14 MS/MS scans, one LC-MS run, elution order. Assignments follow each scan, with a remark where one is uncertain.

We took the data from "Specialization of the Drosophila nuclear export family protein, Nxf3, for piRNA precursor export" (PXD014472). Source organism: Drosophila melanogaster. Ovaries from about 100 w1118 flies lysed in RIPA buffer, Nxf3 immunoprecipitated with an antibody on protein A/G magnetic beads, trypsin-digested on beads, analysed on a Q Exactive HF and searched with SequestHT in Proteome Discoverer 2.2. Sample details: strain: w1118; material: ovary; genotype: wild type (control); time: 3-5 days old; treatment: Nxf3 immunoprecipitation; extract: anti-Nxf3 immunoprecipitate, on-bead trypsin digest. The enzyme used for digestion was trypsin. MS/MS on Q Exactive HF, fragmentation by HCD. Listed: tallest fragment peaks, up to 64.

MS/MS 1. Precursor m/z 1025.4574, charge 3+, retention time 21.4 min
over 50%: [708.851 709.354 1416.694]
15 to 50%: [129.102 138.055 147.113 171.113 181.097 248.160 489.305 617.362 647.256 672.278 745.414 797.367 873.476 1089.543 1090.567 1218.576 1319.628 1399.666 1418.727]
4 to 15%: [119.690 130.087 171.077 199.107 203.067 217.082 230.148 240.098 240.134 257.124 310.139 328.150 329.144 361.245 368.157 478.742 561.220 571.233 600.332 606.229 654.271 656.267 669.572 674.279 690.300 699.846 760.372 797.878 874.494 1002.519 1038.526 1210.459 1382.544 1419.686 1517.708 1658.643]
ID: EKESDTSSGSSDTASSTPTESEQQQQLTK as its M+1 isotope, probability 0.99
Formula: C120H197N35O59 | Cleavages seen: 16 of 28 | Neutral mass: 3073.350 Da (M+1 peak)
Peak annotations:
mz,ion
129.102,y1-H2O
130.087,y1-NH3
147.113,y1
171.113,internal-TP-CO
181.097,internal-TP-H2O
199.107,internal-TP
203.067,internal-SD
217.082,internal-ES
230.148,a2
240.134,b2-H2O
248.160,y2
257.124,internal-QQ
310.139,internal-PTE-H2O
328.150,internal-PTE
361.245,y3
489.305,y4
571.233,b5-H2O
600.332,y5-NH3
617.362,y5
647.256,b13-H2O(2+)
656.267,b13(2+)
672.278,b6-H2O
690.300,b6
699.846,y12-H2O(2+)
708.851,y12(2+)
709.354,y12(2+) 13C
745.414,y6
873.476,y7
1002.519,y8
1089.543,y9
1210.459,b12
1218.576,y10
1319.628,y11
1382.544,b14
1399.666,y12-NH3
1416.694,y12

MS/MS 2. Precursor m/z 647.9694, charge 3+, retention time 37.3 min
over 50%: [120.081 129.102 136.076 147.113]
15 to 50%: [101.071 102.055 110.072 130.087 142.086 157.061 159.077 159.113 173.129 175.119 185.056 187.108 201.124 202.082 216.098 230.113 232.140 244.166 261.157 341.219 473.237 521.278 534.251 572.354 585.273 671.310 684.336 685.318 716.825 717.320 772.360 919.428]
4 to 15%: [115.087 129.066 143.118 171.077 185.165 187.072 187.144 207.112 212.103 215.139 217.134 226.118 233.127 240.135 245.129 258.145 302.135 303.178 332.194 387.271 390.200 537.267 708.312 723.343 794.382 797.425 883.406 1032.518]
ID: SNNTGTAYTLFTHSN[+0.9840]ANK, probability 0.95
Formula: C82H124N24O31 | Cleavages seen: 10 of 17 | Taxon: Drosophila melanogaster | Neutral mass: 1940.886 Da
Peak annotations:
mz,ion
110.072,imm(H)
120.081,imm(F)
129.102,y1-H2O
130.087,y1-NH3
136.076,imm(Y)
147.113,y1
185.056,b2-NH3
202.082,b2
212.103,internal-GTA-H2O
230.113,internal-GTA
261.157,y2
332.194,y3
534.251,y5
671.310,y6
684.336,y12(2+)
772.360,y7
919.428,y8
1032.518,y9

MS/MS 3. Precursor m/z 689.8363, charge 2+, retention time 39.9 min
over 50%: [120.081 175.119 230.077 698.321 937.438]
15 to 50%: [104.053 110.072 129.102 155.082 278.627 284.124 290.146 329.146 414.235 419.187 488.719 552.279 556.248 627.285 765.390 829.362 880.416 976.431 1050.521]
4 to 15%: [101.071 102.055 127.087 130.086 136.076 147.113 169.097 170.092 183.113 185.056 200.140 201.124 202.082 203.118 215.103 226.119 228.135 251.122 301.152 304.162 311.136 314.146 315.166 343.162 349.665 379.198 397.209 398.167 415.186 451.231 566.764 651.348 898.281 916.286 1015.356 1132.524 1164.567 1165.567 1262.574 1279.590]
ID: VN[+0.9840]NLGN[+0.9840]NVTFER, probability 0.95
Formula: C58H91N17O22 | Cleavages seen: 11 of 11 | Taxon: Drosophila melanogaster | Neutral mass: 1377.658 Da
Peak annotations:
mz,ion
102.055,imm(E)
120.081,imm(F)
175.119,y1
215.103,b2
301.152,a3
304.162,y2
311.136,b3-H2O
315.166,internal-NVT
329.146,b3
343.162,internal-N[+0.9840]NL
451.231,y3
552.279,y4
651.348,y5
765.390,y6
880.416,y7
937.438,y8
1050.521,y9
1164.567,y10
1165.567,y10 13C
1262.574,y11-NH3
1279.590,y11

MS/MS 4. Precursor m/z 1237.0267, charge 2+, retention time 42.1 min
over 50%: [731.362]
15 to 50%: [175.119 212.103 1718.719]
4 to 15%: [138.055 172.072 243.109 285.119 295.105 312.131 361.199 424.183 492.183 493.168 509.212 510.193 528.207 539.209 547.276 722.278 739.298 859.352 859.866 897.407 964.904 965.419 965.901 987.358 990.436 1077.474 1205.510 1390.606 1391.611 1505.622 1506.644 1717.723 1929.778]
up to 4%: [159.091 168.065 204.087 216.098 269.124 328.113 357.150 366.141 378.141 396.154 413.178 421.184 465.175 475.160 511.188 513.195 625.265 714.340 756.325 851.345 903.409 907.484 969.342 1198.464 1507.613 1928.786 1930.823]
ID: GNASTNPNPDN[+0.9840]GQQSSGDPSWWR, probability 0.95
Formula: C102H145N33O40 | Cleavages seen: 14 of 22 | Taxon: Drosophila melanogaster | Neutral mass: 2472.039 Da
Peak annotations:
mz,ion
159.091,imm(W)
172.072,b2
175.119,y1
212.103,internal-NP
216.098,internal-TN
243.109,b3
312.131,b4-H2O
328.113,internal-PDN[+0.9840]
361.199,y2
413.178,b5-H2O
424.183,internal-PNPD
513.195,internal-PDN[+0.9840]GQ
528.207,b6-NH3
539.209,internal-PNPDN[+0.9840]
547.276,y3
625.265,b7-NH3
714.340,y5-NH3
731.362,y5
739.298,b8-NH3
756.325,b8
859.352,y15(2+)
903.409,y7
964.904,y17(2+)
990.436,y8
1077.474,y9
1205.510,y10
1390.606,y12
1391.611,y12 13C
1505.622,y13
1717.723,y15
1718.719,y15 13C
1928.786,y17
1929.778,y17 13C

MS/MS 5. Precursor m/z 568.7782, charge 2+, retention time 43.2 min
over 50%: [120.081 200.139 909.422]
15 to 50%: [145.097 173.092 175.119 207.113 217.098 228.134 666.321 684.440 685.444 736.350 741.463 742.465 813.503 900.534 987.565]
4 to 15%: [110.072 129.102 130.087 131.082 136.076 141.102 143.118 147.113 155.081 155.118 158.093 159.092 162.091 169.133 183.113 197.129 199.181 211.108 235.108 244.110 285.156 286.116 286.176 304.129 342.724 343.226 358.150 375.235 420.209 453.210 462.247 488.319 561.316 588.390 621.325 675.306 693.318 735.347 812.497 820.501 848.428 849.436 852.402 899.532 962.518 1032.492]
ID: NLGWNVYDR, probability 0.99
Formula: C51H73N15O15 | Cleavages seen: 5 of 8 | Taxon: Drosophila melanogaster | Neutral mass: 1135.542 Da
Peak annotations:
mz,ion
136.076,imm(Y)
158.093,y1-NH3
159.092,imm(W)
175.119,y1
200.139,a2
211.108,b2-NH3
228.134,b2
285.156,b3
358.150,internal-GWN
453.210,y3
666.321,y5
852.402,y6
909.422,y7

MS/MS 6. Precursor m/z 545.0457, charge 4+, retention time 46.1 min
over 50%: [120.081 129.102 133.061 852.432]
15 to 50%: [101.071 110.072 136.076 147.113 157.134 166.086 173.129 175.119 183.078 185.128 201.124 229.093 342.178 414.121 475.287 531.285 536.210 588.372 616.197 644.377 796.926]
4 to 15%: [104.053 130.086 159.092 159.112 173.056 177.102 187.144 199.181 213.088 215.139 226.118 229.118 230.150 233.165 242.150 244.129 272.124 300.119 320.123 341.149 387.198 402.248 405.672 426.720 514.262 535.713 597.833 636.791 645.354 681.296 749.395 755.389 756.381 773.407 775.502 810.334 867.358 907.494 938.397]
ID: LN[+0.9840]GVSLPDSVLTKPTHNLDR, probability 0.65; or none of these, probability 0.35
Neutral mass: 2176.154 Da
Peak annotations:
mz,ion
110.072,imm(H)
175.119,y1
201.124,a2
229.118,b2
426.720,y7(2+)
597.833,y10(2+)
796.926,y14(2+)
852.432,y7

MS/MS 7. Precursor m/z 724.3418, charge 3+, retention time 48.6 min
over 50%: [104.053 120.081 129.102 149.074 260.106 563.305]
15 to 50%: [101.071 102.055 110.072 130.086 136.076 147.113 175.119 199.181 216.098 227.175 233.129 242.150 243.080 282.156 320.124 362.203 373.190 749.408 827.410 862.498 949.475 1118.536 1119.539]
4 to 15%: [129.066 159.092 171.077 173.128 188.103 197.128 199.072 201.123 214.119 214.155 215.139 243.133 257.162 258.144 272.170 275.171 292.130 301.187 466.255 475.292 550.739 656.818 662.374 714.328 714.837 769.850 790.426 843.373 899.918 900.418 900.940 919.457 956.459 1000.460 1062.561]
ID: MQLLEEN[+0.9840]GHAQEEWISQK, probability 0.98
Formula: C93H143N25O33S | Cleavages seen: 10 of 17 | Neutral mass: 2170.004 Da
Peak annotations:
mz,ion
101.071,imm(Q)
102.055,imm(E)
104.053,imm(M)
110.072,imm(H)
129.102,y1-H2O
130.086,y1-NH3
147.113,y1
159.092,imm(W)
243.080,b2-NH3
257.162,y2-H2O
258.144,y2-NH3
260.106,b2
275.171,y2
362.203,y3
373.190,b3
475.292,y4
656.818,y11(2+)
714.328,y12(2+)
769.850,y13-H2O(2+)
843.373,y14(2+)
899.918,y15(2+)
900.418,y15(2+) 13C
919.457,y7
956.459,y16(2+)

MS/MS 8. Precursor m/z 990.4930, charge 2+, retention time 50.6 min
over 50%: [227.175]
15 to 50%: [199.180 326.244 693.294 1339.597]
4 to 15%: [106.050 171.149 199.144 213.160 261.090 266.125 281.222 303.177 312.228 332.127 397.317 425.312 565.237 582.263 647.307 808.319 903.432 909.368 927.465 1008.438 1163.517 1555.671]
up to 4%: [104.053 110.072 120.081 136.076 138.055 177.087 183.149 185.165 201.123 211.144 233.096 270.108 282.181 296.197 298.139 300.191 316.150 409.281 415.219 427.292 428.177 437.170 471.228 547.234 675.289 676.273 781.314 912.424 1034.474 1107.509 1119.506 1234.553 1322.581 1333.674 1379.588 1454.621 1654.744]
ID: LLVVTDPNTDHQPIMEAS, probability 0.99
Formula: C85H138N22O30S | Cleavages seen: 10 of 17 | Neutral mass: 1978.971 Da
Peak annotations:
mz,ion
104.053,imm(M)
106.050,y1
110.072,imm(H)
171.149,internal-VV-CO
177.087,y2
183.149,internal-PI-CO
185.165,internal-LV-CO
199.144,internal-VV
199.180,a2
201.123,internal-VT
211.144,internal-PI
213.160,internal-LV
227.175,b2
233.096,internal-ME-CO
261.090,internal-ME
266.125,internal-HQ
282.181,internal-VVT-H2O
298.139,internal-VTD-H2O
300.191,internal-VVT
312.228,internal-LVV
316.150,internal-VTD
326.244,b3
332.127,internal-MEA
397.317,a4
415.219,internal-VVTD
425.312,b4
428.177,internal-TDPN
437.170,y4
471.228,internal-PIME
565.237,internal-PNTDH
647.307,y6
693.294,internal-PNTDHQ
912.424,y8
1333.674,b12
1339.597,y12
1454.621,y13
1555.671,y14
1654.744,y15

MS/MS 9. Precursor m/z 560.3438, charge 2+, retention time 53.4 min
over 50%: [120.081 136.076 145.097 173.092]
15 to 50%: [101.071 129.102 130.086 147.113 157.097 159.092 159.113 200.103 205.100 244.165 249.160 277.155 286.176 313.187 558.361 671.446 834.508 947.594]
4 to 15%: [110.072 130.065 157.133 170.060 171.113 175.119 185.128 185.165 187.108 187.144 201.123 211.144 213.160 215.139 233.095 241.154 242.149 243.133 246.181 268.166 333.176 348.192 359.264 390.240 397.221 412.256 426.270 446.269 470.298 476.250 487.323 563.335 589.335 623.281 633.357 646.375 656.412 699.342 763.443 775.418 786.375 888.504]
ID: TALYIAQLVK, probability 0.99
Formula: C53H90N12O14 | Cleavages seen: 8 of 9 | Neutral mass: 1118.673 Da
Peak annotations:
mz,ion
101.071,imm(Q)
129.102,y1-H2O
130.086,y1-NH3
136.076,imm(Y)
145.097,a2
147.113,y1
157.133,internal-AL-CO
173.092,b2
185.128,internal-AL
185.165,internal-LV-CO
200.103,internal-AQ
213.160,internal-LV
242.149,internal-QL
246.181,y2
249.160,internal-LY-CO
268.166,b3-H2O
277.155,internal-LY
286.176,b3
313.187,internal-IAQ
348.192,internal-ALY
359.264,y3
390.240,internal-LYI
412.256,internal-AQLV
426.270,internal-IAQL
470.298,y4-NH3
476.250,internal-YIAQ
487.323,y4
558.361,y5
633.357,b6
671.446,y6
834.508,y7
947.594,y8

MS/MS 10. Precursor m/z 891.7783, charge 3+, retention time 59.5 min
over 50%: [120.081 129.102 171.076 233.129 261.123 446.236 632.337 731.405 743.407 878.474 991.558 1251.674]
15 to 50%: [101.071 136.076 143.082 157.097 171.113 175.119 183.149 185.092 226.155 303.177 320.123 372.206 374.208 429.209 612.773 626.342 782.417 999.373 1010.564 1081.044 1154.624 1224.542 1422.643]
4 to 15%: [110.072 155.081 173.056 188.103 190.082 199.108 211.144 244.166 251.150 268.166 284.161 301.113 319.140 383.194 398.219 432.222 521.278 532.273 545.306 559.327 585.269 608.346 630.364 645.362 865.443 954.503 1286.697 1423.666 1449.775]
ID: PKPVAN[+0.9840]QEDEDPTPYLFVSLEQR, probability 0.90
Formula: C119H181N29O41 | Cleavages seen: 14 of 22 | Neutral mass: 2672.313 Da
Peak annotations:
mz,ion
101.071,imm(Q)
120.081,imm(F)
136.076,imm(Y)
171.113,internal-VA
175.119,y1
199.108,internal-PT
226.155,b2
233.129,internal-PY-CO
261.123,internal-PY
268.166,internal-PVA
303.177,y2
374.208,internal-PYL
383.194,internal-PVAN[+0.9840]
432.222,y3
521.278,internal-PYLF
545.306,y4
608.346,b6
612.773,b11(2+)
626.342,y10(2+)
632.337,y5
731.405,y6
865.443,b8
878.474,y7
991.558,y8
1154.624,y9
1224.542,b11
1251.674,y10
1422.643,b13
1449.775,y12

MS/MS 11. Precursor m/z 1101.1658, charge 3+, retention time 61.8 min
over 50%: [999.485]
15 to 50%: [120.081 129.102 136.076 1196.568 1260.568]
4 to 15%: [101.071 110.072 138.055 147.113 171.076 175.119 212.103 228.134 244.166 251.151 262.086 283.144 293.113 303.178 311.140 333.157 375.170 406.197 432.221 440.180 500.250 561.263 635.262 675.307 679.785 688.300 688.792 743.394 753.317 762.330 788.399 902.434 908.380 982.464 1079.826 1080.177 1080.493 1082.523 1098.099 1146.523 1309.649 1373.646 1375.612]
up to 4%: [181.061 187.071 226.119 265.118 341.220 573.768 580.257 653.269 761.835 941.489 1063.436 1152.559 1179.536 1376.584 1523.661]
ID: ADNN[+0.9840]FN[+0.9840]KEQQNAFYEILNM[+15.9949]PNLNEEQR, probability 0.30; or ADN[+0.9840]NFN[+0.9840]KEQQNAFYEILNM[+15.9949]PNLNEEQR, probability 0.25; or ADN[+0.9840]N[+0.9840]FNKEQQNAFYEILNM[+15.9949]PNLNEEQR, probability 0.25; or none of these, probability 0.20
Neutral mass: 3300.476 Da
Peak annotations under the best match:
mz,ion
101.071,imm(Q)
120.081,imm(F)
136.076,imm(Y)
175.119,y1
187.071,b2
212.103,internal-PN
228.134,internal-LN
262.086,internal-NM[+15.9949]
265.118,internal-YE-CO
283.144,internal-FY-CO
293.113,internal-YE
303.178,y2
311.140,internal-FY
333.157,internal-NAF
341.220,internal-ILN
375.170,internal-LNM[+15.9949]
406.197,internal-YEI
432.221,y3
440.180,internal-FYE
500.250,y8(2+)
561.263,y4
573.768,y9(2+)
653.269,b11(2+)
675.307,y5
679.785,b12-H2O(2+)
688.792,b12(2+)
753.317,b13-H2O(2+)
762.330,b13(2+)
788.399,y6
902.434,y7
908.380,b15(2+)
982.464,y8-NH3
999.485,y8
1063.436,b9
1079.826,p-CH4SO(3+)
1082.523,y9-CH4SO
1146.523,y9
1196.568,y10-CH4SO
1260.568,y10
1309.649,y11-CH4SO
1373.646,y11
1376.584,b12
1523.661,b13

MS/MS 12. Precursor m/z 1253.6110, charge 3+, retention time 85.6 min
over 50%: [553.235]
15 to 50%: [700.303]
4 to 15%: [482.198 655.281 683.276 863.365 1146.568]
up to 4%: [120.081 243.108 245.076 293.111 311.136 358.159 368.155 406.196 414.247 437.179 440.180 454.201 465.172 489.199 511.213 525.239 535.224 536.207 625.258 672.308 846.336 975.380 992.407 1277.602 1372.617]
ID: LMDEIVQLAAYTPTDHFEQYIMPYMNLNPAAR as its M+3 isotope, probability 0.55; or none of these, probability 0.45
Neutral mass: 3757.811 Da (M+3 peak)
Peak annotations:
mz,ion
120.081,imm(F)
414.247,y4
489.199,b4
1146.568,y10
1277.602,y11

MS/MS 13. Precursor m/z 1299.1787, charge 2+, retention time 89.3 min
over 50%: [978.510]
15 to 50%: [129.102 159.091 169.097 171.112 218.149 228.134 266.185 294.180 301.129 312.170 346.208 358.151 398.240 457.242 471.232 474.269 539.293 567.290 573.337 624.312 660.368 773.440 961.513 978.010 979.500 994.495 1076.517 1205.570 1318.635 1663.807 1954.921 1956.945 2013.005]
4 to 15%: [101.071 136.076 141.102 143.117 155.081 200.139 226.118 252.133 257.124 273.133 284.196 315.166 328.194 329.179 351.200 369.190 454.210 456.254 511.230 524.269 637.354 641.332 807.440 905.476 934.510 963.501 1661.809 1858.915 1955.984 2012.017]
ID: GIINWGPPVTELLEDGMLSVQQAK as its M+2 isotope, probability 0.99
Formula: C116H187N29O36S | Cleavages seen: 14 of 23 | Taxon: Drosophila melanogaster | Neutral mass: 2596.343 Da (M+2 peak)
Peak annotations:
mz,ion
101.071,imm(Q)
129.102,y1-H2O
143.117,a2
155.081,internal-GP
159.091,imm(W)
171.112,b2
200.139,y2-H2O
218.149,y2
228.134,internal-IN
252.133,internal-GPP
257.124,internal-QQ
266.185,b3-H2O
273.133,internal-NW-CO
284.196,b3
294.180,internal-PPV
301.129,internal-NW
315.166,internal-SVQ
328.194,y3-H2O
329.179,y3-NH3
346.208,y3
351.200,internal-GPPV
358.151,internal-NWG
398.240,b4
456.254,y4-H2O
457.242,y4-NH3
471.232,internal-INWG
474.269,y4
524.269,internal-PPVTE
567.290,b5-NH3
573.337,y5
624.312,b6-NH3
637.354,internal-PPVTEL
641.332,b6
660.368,y6
773.440,y7
934.510,b9
961.513,y9
978.010,y18(2+)
978.510,y18(2+) 13C
1205.570,y11
1661.809,y15
2012.017,y19
2013.005,y19 13C

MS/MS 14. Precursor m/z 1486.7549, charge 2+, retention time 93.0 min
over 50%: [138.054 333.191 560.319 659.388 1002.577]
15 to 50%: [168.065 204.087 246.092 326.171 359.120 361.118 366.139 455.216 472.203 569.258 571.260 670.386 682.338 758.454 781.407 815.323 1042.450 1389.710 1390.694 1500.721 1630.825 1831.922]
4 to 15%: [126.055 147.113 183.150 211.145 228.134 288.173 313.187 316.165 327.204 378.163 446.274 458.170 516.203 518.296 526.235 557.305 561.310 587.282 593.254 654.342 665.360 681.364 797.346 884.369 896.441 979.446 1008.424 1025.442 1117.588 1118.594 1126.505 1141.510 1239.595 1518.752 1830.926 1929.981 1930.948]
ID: NMDPLN[+0.9840]ENIVSLLQGSQDPFVVNIWK as its M+1 isotope, probability 0.70; or NMDPLN[+0.9840]ENIVSLLQ[+0.9840]GSQDPFVVNIWK, probability 0.10; or none of these, probability 0.20
Neutral mass: 2971.495 Da (M+1 peak)
Peak annotations under the best match:
mz,ion
147.113,y1
183.150,internal-PL-CO
211.145,internal-PL
228.134,internal-NI
246.092,b2
313.187,internal-VVN
316.165,y2-NH3
326.171,internal-DPL
327.204,internal-NIV
333.191,y2
359.120,internal-N[+0.9840]EN
361.118,b3
446.274,y3
455.216,internal-PLN[+0.9840]E
458.170,b4
472.203,internal-LN[+0.9840]EN
557.305,internal-PFVVN
560.319,y4
569.258,internal-PLN[+0.9840]EN
571.260,b5
659.388,y5
682.338,internal-PLN[+0.9840]ENI
758.454,y6
815.323,b7
1002.577,y8
1042.450,b9
1117.588,y9
1118.594,y9 13C
1141.510,b10
1389.710,y12